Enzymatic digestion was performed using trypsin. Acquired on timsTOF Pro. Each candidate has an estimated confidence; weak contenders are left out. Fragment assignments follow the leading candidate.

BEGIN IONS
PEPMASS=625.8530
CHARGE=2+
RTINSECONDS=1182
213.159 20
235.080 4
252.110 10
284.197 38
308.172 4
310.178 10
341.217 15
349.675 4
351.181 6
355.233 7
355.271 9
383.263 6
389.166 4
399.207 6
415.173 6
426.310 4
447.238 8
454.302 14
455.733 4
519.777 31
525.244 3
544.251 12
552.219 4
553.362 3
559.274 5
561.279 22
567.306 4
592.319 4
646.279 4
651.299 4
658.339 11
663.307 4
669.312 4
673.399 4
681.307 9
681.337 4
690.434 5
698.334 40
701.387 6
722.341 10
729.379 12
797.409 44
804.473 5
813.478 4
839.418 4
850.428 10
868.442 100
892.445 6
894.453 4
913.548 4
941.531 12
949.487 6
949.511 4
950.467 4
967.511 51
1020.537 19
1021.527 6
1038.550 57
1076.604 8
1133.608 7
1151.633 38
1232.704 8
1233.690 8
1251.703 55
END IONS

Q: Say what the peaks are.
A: 310.178 = y2 +YK | 447.238 = y3 +H | 561.279 = y4 +N | 698.334 = y5 +H | 349.675 = y5(2+) | 797.409 = y6 +V | 399.207 = y6(2+) | 868.442 = y7 +A | 967.511 = y8 +V | 1038.550 = y9 +A | 519.777 = y9(2+) | 1151.633 = y10 +L | 213.159 = b2 +VL | 284.197 = b3 +A | 383.263 = b4 +V | 454.302 = b5 +A | 690.434 = b7 +VH | 804.473 = b8 +N | 941.531 = b9 +H | 544.251 = y4-NH3 | 681.307 = y5-NH3 | 1021.527 = y9-NH3 | 355.271 = a4 | 426.310 = a5 | 252.110 = internal HN | 308.172 = internal AVH | 341.217 = internal AVAV | 351.181 = internal VHN | 355.233 = internal LAVA | 389.166 = internal HNH | 415.173 = internal NHY

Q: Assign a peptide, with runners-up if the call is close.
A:
  VLAVAVHNHYK | 99%

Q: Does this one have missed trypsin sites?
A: No missed cleavages.

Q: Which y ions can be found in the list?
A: y2, y3, y4, y5, y6, y7, y8, y9 and y10.

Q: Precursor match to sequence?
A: The calculated value is m/z 625.8538, and the resulting error is -1.4 ppm.

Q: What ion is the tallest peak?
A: Peak at m/z 868.442, assigned y7: the last 7 residues (AVHNHYK), charge 1+.